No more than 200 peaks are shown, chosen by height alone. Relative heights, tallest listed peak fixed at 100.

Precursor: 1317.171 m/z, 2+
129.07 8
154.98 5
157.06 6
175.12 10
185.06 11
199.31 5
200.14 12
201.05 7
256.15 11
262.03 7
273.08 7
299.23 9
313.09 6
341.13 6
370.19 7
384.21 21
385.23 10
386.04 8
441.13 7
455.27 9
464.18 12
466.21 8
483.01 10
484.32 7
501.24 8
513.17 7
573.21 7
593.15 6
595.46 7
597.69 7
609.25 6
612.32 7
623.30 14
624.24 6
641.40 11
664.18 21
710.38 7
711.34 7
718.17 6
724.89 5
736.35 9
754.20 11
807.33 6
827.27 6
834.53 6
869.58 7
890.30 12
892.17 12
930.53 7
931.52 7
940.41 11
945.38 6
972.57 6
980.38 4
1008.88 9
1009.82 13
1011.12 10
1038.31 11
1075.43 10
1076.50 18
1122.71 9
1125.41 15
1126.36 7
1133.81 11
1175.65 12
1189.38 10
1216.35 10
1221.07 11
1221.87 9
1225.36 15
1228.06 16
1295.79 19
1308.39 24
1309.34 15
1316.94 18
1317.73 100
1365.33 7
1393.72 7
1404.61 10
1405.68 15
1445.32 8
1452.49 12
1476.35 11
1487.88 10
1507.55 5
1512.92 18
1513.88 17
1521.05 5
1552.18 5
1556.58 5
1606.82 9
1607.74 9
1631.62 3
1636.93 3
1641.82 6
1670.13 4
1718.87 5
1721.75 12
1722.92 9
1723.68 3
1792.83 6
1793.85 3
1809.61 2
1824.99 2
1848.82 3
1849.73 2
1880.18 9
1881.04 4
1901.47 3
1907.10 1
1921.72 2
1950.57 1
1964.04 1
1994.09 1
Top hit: AIAQVGTISAN(deam)SDETVGKLIAEAMDK
Estimated confidence: 0.50
Also possible: none
Fragment ions: y2 262.03 | y4 464.18 | y5 593.15 | y6 664.18 | y8 890.30 | y10 1075.43 | y13 1404.61 | y15 1606.82 | y16 1721.75 | y17 1792.83 | y18^2 940.41 | y24^2 1225.36 | b2 185.06 | b3 256.15 | b4 384.21 | b7 641.40 | y1-H2O 129.07 | b5-NH3 466.21 | b7-H2O 623.30 | b8-H2O 736.35 | a2 157.06 | a5 455.27 | y21^2 or b22-H2O^2 1076.50 | p-H2O^2 1308.39 | y15+i 1607.74 | y16+i 1722.92 | y17+i 1793.85

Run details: Enzyme used for proteolysis: trypsin. Acquired on Orbitrap Fusion with HCD. Fragment masses are of low resolution, good to about 0.5 m/z.